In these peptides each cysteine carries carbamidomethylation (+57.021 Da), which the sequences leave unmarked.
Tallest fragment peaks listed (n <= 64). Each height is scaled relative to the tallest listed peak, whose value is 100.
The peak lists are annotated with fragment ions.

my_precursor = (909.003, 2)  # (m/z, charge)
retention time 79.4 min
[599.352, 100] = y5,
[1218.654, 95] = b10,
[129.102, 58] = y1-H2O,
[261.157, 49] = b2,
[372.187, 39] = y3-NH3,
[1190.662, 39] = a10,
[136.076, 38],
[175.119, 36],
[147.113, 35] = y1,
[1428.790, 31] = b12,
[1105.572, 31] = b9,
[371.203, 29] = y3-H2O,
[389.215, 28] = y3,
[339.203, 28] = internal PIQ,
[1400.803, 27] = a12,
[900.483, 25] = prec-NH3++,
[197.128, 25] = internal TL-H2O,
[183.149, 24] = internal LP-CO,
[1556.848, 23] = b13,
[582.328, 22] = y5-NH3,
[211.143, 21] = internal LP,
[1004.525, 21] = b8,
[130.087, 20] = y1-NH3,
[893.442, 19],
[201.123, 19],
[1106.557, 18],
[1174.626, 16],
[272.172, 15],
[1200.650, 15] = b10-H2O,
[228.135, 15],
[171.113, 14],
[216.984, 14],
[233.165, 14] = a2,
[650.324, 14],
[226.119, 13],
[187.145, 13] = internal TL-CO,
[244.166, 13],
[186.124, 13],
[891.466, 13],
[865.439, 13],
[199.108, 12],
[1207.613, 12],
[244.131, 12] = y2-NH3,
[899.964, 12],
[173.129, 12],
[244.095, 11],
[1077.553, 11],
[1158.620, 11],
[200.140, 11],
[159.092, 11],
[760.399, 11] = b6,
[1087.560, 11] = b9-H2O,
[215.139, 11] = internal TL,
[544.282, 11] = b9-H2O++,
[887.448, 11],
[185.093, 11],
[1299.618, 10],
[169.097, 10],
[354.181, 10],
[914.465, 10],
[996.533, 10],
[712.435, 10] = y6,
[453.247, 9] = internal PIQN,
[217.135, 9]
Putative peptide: LFLDRDLMTLPIQNK
Probability: 0.99
Mods: none | Calculated monoisotopic mass: 1815.9917 Da | Intensity explained: 66% | Protein: Ferrochelatase, mitochondrial (Fech, P22315) | Residues: 91-105 | Taxon: Mus musculus | Observed mass: 1815.991 Da | Stretches of unproven order: L1-F2, L3-D6, L7-M8, P11-I12

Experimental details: Sample from Mus musculus. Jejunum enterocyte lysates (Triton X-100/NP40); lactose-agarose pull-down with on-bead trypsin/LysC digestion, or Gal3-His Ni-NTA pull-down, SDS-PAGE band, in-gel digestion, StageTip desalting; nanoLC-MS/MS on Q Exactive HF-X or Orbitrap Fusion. The protease here was trypsin. The experiment used HCD for fragmentation.